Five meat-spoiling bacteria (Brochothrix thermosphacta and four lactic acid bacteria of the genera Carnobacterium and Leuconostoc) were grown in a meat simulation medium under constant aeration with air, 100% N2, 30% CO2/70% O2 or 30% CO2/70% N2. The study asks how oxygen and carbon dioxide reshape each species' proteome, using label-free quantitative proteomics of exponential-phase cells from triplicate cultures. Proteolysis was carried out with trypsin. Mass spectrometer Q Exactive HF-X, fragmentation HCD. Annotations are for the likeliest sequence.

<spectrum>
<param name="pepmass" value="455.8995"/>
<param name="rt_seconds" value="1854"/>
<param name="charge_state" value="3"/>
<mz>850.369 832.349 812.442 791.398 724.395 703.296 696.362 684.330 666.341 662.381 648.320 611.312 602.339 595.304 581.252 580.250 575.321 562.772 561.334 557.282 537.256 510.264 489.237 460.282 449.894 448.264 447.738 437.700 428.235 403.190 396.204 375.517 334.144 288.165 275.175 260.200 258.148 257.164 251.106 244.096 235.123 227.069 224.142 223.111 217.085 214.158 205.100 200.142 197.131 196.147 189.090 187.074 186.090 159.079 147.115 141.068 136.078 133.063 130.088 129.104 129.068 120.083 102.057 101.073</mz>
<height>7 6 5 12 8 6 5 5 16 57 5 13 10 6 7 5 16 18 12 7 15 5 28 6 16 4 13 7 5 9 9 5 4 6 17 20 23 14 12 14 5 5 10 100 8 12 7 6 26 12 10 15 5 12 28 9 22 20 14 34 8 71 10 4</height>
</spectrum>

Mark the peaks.
147.115 y1, 275.175 y2, 575.321 y5, 288.165 y5^2, 791.398 y7, 396.204 y7^2, 489.237 y9^2, 562.772 y10^2, 375.517 y10^3, 129.104 y1-H2O, 130.088 y1-NH3, 257.164 y2-H2O, 258.148 y2-NH3, 224.142 b2-H2O, 428.235 b4-H2O, 557.282 b5-H2O, 537.256 b10-H2O^2, 101.073 a1, 214.158 a2, 449.894 precursor-H2O^3, 334.144 internal FGE, 102.057 immonium E, 120.083 immonium F

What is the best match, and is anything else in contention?
  QLFGESEGKDQK (prob. 99%)